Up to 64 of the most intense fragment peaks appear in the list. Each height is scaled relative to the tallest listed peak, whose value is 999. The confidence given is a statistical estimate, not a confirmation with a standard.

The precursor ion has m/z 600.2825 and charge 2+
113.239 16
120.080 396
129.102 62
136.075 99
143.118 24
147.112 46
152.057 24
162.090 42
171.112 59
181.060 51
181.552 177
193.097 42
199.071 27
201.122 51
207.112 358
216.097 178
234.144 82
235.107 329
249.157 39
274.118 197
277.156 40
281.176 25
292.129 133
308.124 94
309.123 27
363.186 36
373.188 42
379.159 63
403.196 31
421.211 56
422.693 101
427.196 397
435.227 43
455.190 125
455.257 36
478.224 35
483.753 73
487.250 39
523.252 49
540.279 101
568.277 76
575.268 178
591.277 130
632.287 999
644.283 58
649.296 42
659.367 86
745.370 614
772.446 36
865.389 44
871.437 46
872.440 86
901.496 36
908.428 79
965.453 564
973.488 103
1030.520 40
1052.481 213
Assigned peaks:
- y1 +K, 147.11
- y2 +S, 234.14
- y3 +E, 363.19
- y5 +PD, 575.27
- y6 +G, 632.29
- y7 +L, 745.37
- y7++, 373.19
- y8 +Y, 908.43
- y9 +G, 965.45
- y10 +S, 1052.48
- b2 +FS, 235.11
- b3 +G, 292.13
- b4 +Y, 455.19
- b5 +L, 568.28
- y1-H2O, 129.10
- b3-H2O, 274.12
- a2, 207.11
- a4, 427.20
- a5, 540.28
- parent-H2O++, 591.28
- int(LG-CO), 143.12
- int(LG), 171.11
- int(YL-CO), 249.16
- int(YL), 277.16
- int(SGY), 308.12
- imm F, 120.08
- imm Y, 136.08
Interpretation: FSGYLGPDESK (0.99)
Intensity explained: 76%; Protein: S-formylglutathione hydrolase (Esd, Q9R0P3); Taxon: Mus musculus; Measured neutral mass: 1198.550 Da; Residues whose order the peaks leave open: P7-D8

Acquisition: The sample was sourced from Mus musculus. Digestion was done with trypsin. The mass spectrometer used was LTQ Orbitrap Elite, with HCD as the fragmentation method.